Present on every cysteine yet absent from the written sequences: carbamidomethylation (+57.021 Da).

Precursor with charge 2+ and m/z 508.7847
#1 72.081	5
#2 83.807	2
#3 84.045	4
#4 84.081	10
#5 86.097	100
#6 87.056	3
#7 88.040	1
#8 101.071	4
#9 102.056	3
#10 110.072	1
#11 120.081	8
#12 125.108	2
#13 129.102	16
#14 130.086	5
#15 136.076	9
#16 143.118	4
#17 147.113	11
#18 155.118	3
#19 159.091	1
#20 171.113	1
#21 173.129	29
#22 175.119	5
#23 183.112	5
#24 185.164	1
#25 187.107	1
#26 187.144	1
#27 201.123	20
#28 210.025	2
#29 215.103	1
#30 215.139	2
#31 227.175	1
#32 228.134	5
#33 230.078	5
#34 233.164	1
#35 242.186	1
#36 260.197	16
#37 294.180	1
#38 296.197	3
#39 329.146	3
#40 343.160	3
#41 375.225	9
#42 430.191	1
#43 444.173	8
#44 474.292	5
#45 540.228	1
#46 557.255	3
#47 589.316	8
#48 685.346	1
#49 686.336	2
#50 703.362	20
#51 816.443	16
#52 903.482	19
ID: LSINDVDLK
Posterior probability: 99%
PTMs: none
Mass error: -0.1 ppm
Matched intensity: 84%
Precursor neutral mass: 1015.555 Da
Annotation:
mz,ion
72.081,V immonium
84.081,K-NH3 immonium
86.097,L/I immonium
87.056,N immonium
88.040,D immonium
129.102,y1-H2O
130.086,y1-NH3
147.113,y1
173.129,a2
183.112,b2-H2O
187.107,int(DV-CO)
201.123,b2
215.103,int(DV)
228.134,int(IN)
230.078,int(ND)
242.186,y2-H2O
260.197,y2
296.197,b3-H2O
329.146,int(NDV)
343.160,int(IND)
375.225,y3
430.191,int(SIND)
444.173,int(NDVD)
474.292,y4
589.316,y5
685.346,y6-H2O
686.336,y6-NH3
703.362,y6
816.443,y7
903.482,y8

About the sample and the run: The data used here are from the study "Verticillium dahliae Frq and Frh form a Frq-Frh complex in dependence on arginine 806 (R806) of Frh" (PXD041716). Species: Verticillium dahliae JR2. Conditions of this sample: strain: JR2; material: mycelium; medium: simulated xylem medium; time: 2 days; extract: GFP pull-down eluate. The digest was prepared with trypsin. Recorded on Q Exactive HF. Multiply charged fragments may be listed at their singly charged m/z, since the data were charge-deconvoluted.